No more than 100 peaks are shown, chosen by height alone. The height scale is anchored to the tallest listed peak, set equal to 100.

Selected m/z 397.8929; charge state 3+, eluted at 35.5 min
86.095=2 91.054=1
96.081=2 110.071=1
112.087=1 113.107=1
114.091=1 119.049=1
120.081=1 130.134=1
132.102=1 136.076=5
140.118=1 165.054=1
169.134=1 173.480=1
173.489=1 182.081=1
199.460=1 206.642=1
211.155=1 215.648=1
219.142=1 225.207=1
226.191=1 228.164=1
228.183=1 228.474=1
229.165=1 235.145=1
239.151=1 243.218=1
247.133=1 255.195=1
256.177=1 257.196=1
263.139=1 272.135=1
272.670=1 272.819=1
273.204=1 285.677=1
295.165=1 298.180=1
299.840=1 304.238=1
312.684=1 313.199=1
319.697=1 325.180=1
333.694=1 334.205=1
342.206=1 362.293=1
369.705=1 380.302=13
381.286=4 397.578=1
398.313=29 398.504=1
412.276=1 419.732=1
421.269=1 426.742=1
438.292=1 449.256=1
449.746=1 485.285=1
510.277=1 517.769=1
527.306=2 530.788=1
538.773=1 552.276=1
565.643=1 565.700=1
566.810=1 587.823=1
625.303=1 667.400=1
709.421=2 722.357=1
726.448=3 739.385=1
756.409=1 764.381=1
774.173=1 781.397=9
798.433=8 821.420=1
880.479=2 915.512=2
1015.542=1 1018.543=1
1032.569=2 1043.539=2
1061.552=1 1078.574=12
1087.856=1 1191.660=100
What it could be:
  RVRDRDVYL | strong, 90%
Mass error: +4.1 ppm
Explained intensity: 59%
Bonds covered: 7 of 8
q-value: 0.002
Protein: HAUS augmin-like complex subunit 1 (HAUS1, Q96CS2)
Taxon: Homo sapiens
Observed mass: 1190.657 Da
Fragment matches: prec at 1191.660 | b6-NH3 at 781.397 | b6 at 798.433 | imm(Y) at 136.076 | imm(L/I) at 86.095 | b4 at 527.306 | b7-NH3 at 880.479 | b8-NH3 at 1043.539 | b4-NH3 at 510.277 | y1 at 132.102 | b5^2 at 342.206 | y2 at 295.165 | imm(R-NH3) at 112.087 | a2 at 228.183 | b2-NH3^2 at 120.081 | y8-NH3 at 1018.543 | b7^2 at 449.256 | b5-NH3^2 at 333.694 | b2 at 256.177 | b8^2 at 530.788 | y1-H2O at 114.091 | b3^2 at 206.642 | b2-NH3 at 239.151 | b3 at 412.276

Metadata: The sample originates from Homo sapiens. Sample details: run type: fraction series; strain: SK-N-MC expressing HLA-A*02:01; material: cells; health: Ewing sarcoma; treatment: untreated; extract: HLA class I peptides (bb7.2 immunoprecipitation); fraction: 7. Proteolytic digestion was not part of the sample preparation. Tandem mass spectra were obtained on Orbitrap Fusion.